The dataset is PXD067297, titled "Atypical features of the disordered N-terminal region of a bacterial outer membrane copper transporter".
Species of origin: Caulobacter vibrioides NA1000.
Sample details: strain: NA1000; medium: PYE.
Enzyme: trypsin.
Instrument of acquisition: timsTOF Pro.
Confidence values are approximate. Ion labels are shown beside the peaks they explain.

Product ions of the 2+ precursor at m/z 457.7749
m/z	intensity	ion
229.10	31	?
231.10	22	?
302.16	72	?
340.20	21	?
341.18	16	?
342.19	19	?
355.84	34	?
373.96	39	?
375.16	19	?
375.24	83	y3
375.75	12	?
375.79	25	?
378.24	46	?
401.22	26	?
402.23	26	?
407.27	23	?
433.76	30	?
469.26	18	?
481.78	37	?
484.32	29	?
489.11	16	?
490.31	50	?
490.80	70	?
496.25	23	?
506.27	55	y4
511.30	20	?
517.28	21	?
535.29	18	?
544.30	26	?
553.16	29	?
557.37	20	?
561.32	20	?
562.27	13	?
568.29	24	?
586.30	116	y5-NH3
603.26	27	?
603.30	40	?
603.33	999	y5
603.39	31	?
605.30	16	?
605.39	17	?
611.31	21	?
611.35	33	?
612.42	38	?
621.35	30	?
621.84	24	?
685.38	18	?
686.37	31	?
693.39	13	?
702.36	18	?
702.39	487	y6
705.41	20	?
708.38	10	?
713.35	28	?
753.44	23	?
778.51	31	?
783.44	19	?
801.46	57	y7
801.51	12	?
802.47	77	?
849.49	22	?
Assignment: IVVPMLSR
Match probability: 99%
Molecular formula: C41H75N11O10S
Share of listed intensity explained: 55%
Backbone bonds with an ion: 5 of 7
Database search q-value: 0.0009
Measured neutral mass: 913.535 Da
Order taken from the database: L6-R8